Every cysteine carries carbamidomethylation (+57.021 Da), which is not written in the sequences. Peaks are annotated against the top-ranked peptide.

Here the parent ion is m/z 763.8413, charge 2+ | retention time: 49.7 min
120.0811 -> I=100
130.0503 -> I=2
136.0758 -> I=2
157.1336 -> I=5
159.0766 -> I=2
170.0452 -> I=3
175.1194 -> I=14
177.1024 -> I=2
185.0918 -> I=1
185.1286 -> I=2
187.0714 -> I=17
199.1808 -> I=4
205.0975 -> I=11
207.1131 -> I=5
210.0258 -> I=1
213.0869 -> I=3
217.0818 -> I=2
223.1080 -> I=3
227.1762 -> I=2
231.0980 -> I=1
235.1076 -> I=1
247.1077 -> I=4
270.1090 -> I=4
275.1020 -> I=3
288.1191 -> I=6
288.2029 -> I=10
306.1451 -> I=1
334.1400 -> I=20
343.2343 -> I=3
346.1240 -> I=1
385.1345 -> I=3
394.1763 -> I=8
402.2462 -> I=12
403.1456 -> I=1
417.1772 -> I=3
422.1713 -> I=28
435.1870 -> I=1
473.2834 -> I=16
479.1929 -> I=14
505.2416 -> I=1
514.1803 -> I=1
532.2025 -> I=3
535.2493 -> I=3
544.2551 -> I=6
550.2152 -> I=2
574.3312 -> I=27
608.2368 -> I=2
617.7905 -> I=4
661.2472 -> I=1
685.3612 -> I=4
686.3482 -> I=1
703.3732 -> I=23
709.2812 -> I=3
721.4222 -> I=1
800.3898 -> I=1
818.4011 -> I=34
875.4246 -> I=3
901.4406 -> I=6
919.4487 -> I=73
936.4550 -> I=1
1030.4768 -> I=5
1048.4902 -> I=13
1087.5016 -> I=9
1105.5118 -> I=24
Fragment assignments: 120.0811 -> Imm-F, 136.0758 -> Imm-Y, 159.0766 -> int(GE-CO), 175.1194 -> y1+, 177.1024 -> int(FG-CO), 187.0714 -> int(GE), 205.0975 -> int(FG), 213.0869 -> int(ET-H2O), 217.0818 -> int(TD), 231.0980 -> int(ET), 247.1077 -> a2+, 270.1090 -> int(GET-H2O), 275.1020 -> b2+, 288.1191 -> int(GET), 288.2029 -> y2+, 334.1400 -> int(FGE), 346.1240 -> int(ETD), 394.1763 -> a3+, 402.2462 -> y3+, 403.1456 -> int(GETD), 422.1713 -> b3+, 435.1870 -> int(FGET), 473.2834 -> y4+, 479.1929 -> b4+, 544.2551 -> y10-H2O++, 574.3312 -> y5+, 608.2368 -> b5+, 617.7905 -> y11-H2O++, 685.3612 -> y6-H2O+, 686.3482 -> y6-NH3+, 703.3732 -> y6+, 709.2812 -> b6+, 800.3898 -> y7-H2O+, 818.4011 -> y7+, 901.4406 -> y8-H2O+, 919.4487 -> y8+, 1030.4768 -> y9-H2O+, 1048.4902 -> y9+, 1087.5016 -> y10-H2O+, 1105.5118 -> y10+
Proposed peptide: [-17.0265]-QYFGETDETANLR 99%
Modified residues: cyclisation to pyroglutamate on the N-terminus
Theoretical neutral mass: 1525.6685 Da
Error: -0.3 ppm
Backbone bonds with an ion: 11 of 12
Protein match: Triosephosphate isomerase (tpiA, Q59994)
Position in protein: 101-113
Taxon: Synechocystis sp.
Order not shown by the fragments: Q1-Y2

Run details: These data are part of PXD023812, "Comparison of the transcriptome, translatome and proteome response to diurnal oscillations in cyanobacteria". The sample comes from Synechocystis sp. PCC 6803 substr. GT-I. Recorded for this sample: strain: PCC 6803 substrain GT-I; material: cells; medium: BG-11; setting: turbidostat photobioreactor, artificial day-night light regime, 7% CO2. Proteins were digested with trypsin. The fragmentation method was HCD, and the measurements were made on Q Exactive HF.